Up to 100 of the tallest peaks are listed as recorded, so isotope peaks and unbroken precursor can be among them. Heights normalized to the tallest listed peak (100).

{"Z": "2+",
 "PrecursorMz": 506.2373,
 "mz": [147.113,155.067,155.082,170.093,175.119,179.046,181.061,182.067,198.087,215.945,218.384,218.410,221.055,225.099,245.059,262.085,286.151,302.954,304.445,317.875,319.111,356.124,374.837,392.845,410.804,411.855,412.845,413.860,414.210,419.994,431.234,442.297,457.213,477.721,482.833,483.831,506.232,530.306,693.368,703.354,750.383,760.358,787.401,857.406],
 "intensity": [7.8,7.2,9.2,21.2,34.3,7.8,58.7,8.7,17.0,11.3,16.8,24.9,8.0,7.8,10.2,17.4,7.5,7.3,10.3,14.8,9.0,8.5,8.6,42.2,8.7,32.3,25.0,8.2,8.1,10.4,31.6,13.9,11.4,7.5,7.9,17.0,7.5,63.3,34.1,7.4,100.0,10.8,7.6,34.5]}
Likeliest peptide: NM(ox)GYVQQR - 0.99
PTMs: oxidation on M2
Monoisotopic mass: 1010.4604 Da
Precursor mass error: -0.3 ppm
Intensity explained: 40%
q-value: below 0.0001
Source protein: Mitotic checkpoint protein BUB3 (BUB3, O43684)
Position in protein: 166-173
Species: Homo sapiens
Peaks accounted for: y6 at 750.383 | y4 at 530.306 | y1 at 175.119 | y5 at 693.368 | y3 at 431.234 | b2 at 262.085 | b2-CH4SO at 198.087 | b2-NH3 at 245.059 | b3 at 319.111 | y3-NH3 at 414.210 | y2-NH3 at 286.151

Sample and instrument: The sample was sourced from Homo sapiens. Conditions of this sample: material: cells; extract: streptavidin pull-down of biotinylated proteins. Peptides were generated by digestion with trypsin. Data acquired on Q Exactive HF. Fragment peaks have been charge-reduced to 1+ wherever their charge could be determined.